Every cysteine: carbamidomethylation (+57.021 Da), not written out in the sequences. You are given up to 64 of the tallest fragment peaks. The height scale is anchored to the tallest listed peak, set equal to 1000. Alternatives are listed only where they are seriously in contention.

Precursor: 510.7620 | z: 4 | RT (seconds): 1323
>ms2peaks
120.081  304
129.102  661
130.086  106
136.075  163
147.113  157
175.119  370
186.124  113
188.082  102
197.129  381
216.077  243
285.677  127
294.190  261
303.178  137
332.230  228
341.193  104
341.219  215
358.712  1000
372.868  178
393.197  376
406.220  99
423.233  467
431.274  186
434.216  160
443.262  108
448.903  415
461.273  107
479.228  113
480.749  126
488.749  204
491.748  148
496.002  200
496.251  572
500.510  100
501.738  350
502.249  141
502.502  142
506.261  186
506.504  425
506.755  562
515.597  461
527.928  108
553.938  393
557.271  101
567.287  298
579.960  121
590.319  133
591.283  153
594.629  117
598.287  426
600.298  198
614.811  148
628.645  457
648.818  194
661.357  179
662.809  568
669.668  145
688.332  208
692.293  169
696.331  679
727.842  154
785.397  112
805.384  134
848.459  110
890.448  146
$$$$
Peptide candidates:
1. [Gln->pyro-Glu]-QLRDAEVERDEERKQR (prob. 99%)
Modified residues: cyclisation to pyroglutamate on the N-terminus
Calculated monoisotopic mass: 2039.0144 Da
Precursor error: +2.2 ppm
Intensity explained: 55%
From protein: Myosin-14 (MYH14, Q7Z406)
Residues: 1614-1629
Taxon: Homo sapiens
Neutral mass: 2039.019 Da
Stretches of unproven order: Q1-R3, V7-E8
Assignments: y1 175.119 | a2 197.129 | y4-NH3++ 285.677 | y4++ 294.190 | y2 303.178 | y5++ 358.712 | y8+++ 372.868 | y6++ 423.233 | y3 431.274 | y10+++ 448.903 | b4-NH3 479.228 | y7++ 480.749 | b4 496.251 | precursor-H2O++++ 506.261 | precursor-NH3++++ 506.504 | precursor-NH3++++ isotope 506.755 | y12+++ 515.597 | y13+++ 553.938 | b5 567.287 | b14+++ 579.960 | b10++ 598.287 | y9-NH3++ 614.811 | b11++ 662.809 | b6 696.331 | b13++ 805.384

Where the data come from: Organism of origin: Homo sapiens. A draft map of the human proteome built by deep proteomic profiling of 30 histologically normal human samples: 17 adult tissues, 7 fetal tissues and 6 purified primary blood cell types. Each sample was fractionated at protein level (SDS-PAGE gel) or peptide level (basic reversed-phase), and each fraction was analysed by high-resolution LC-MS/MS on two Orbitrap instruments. Sample details: clinical group: histologically normal; time: fetal; material: gut; extract: basic reversed-phase peptide fractionation; method: basic reversed-phase fractionation, LTQ Orbitrap Elite; fraction: 03. Digest: trypsin. The method of fragmentation was HCD.